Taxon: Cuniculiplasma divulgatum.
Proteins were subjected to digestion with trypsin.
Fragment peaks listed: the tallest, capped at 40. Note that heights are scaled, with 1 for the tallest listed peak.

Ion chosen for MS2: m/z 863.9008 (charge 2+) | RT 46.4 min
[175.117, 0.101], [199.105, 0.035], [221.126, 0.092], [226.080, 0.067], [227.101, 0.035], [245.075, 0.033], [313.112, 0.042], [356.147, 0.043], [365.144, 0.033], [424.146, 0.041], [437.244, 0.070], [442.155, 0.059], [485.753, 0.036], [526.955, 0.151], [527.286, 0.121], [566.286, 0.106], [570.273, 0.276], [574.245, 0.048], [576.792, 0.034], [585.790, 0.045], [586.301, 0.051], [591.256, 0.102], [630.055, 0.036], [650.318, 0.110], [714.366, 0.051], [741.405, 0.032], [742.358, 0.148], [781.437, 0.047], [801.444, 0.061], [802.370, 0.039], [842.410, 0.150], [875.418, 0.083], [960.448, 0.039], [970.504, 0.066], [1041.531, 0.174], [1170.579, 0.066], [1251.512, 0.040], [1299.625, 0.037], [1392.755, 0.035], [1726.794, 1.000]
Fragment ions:
y1: 175.117
y3: 437.244
y4: 566.286
y6: 842.410
y7: 970.504
y7 2+: 485.753
y8: 1041.531
y9: 1170.579
y9 2+: 585.790
y10: 1299.625
y10 2+: 650.318
y12 2+: 742.358
y9-H2O 2+: 576.792
b2-H2O: 226.080
b3-H2O: 313.112
p: 1726.794
int. PEE: 356.147
Interpretation: ENSPEEAKEFEYVR
Probability: 99%
Mods: none
Precursor error: +1.4 ppm
Share of listed intensity explained: 60%
Backbone bonds with an ion: 9 of 13
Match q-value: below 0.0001
Protein: DNA-directed RNA polymerase subunit Rpo4 (rpo4, A0A1R4A5I5)
Protein positions: 20-33
Neutral mass: 1725.787 Da